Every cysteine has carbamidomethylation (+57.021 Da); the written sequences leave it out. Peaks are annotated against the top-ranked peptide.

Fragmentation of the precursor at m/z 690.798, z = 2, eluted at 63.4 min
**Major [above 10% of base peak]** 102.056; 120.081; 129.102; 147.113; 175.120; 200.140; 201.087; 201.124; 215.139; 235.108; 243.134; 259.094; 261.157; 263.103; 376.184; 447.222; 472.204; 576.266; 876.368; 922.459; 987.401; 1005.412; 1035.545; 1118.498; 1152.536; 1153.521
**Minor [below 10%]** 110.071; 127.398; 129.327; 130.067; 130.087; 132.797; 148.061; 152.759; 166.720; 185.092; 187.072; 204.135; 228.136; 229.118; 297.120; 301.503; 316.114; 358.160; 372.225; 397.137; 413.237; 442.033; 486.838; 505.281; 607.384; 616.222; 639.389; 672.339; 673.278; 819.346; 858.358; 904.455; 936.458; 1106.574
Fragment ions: 102.056 is immonium E, 120.081 is immonium F, 129.102 is y1-H2O, 130.087 is y1-NH3, 147.113 is y1, 187.072 is internal EG, 201.087 is internal EA, 201.124 is internal DI-CO, 204.135 is y2, 215.139 is internal IE-CO, 229.118 is internal DI, 235.108 is a2, 243.134 is internal IE, 261.157 is y3, 263.103 is b2, 316.114 is internal DEA, 358.160 is internal DIE, 376.184 is b3, 447.222 is y5, 576.266 is y6, 673.278 is b6-NH3, 819.346 is y8, 858.358 is y9-H2O, 876.368 is y9, 987.401 is b9-H2O, 1005.412 is b9, 1118.498 is y11
Proposed peptide: FDIEGQDEADGGK
Est. probability: 0.99
Mods: none
Molecular formula: C57H85N15O25
Calculated monoisotopic mass: 1379.5841 Da
Matched intensity: 66%
Bonds covered: 10 of 12
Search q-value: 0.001
Protein match: Retinoblastoma-associated protein (RB1, Q90600)
Organism: Gallus gallus
Neutral mass: 1379.581 Da

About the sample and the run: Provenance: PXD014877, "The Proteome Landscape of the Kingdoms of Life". Sample details: organism: Gallus gallus; fraction: high-pH fraction 7. Protease for the digest: trypsin. Precursors were fragmented using HCD; instrument: Q Exactive.